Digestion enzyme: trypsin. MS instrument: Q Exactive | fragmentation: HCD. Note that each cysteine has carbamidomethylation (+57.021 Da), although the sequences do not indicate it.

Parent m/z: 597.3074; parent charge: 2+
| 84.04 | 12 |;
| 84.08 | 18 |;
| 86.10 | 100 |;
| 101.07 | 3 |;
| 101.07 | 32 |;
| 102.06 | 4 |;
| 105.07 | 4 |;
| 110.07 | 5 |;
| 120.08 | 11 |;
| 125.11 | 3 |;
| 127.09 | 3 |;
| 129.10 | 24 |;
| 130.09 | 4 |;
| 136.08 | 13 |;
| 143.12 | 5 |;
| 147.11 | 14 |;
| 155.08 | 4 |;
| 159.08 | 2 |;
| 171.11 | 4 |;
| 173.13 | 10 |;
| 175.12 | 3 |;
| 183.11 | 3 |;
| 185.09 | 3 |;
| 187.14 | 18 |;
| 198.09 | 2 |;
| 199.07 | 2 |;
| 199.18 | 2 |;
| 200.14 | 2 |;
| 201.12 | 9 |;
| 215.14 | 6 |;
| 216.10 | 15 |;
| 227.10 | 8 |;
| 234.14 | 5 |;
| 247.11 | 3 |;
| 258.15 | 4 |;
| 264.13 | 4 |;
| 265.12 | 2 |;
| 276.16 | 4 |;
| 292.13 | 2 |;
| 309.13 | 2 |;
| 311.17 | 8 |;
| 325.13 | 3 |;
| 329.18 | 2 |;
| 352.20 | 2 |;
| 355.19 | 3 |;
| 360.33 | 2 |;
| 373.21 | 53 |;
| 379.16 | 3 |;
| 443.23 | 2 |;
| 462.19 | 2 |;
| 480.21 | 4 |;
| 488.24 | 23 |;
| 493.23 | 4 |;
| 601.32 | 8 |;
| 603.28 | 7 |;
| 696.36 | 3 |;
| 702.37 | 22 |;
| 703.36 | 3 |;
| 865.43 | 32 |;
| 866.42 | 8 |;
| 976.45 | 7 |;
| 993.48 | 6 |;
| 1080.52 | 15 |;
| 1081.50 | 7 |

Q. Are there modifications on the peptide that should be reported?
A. No reportable modification.

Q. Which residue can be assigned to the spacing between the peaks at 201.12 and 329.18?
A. For a gap of 128.06, the match is glutamine (Q), with residue mass 128.06.

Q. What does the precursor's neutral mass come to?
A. Using (m/z − 1.00728) × 2, the mass is 1192.600 Da.

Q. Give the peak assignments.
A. 147.11: y1 +K | 276.16: y2 +E | 373.21: y3 +P | 488.24: y4 +D | 601.32: y5 +I | 702.37: y6 +T | 865.43: y7 +Y | 993.48: y8 +Q | 1080.52: y9 +S | 201.12: b2 +IS | 329.18: b3 +Q | 129.10: y1-18 | 130.09: y1-17 | 258.15: y2-18 | 355.19: y3-18 | 976.45: y8-17 | 183.11: b2-18 | 311.17: b3-18 | 173.13: a2 | 187.14: internal TI-28 | 198.09: internal SQ-18 | 215.14: internal TI | 216.10: internal SQ | 227.10: internal PE | 247.11: internal YT-18 | 264.13: internal QY-28 | 265.12: internal YT | 292.13: internal QY | 379.16: internal SQY | 480.21: internal SQYT | 493.23: internal YTID | 84.04: E-18 immonium | 84.08: K-17 immonium | 86.10: L/I immonium | 101.07: Q immonium | 102.06: E immonium | 136.08: Y immonium

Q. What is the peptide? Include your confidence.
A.
* ISQYTIDPEK: 99%

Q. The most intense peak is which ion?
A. Ion L/I immonium is the peak at m/z 86.10: the immonium ion of leucine or isoleucine.

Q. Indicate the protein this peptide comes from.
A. Polyribonucleotide nucleotidyltransferase (pnp, B0M9S4, Anaerostipes caccae), residues 574 to 583.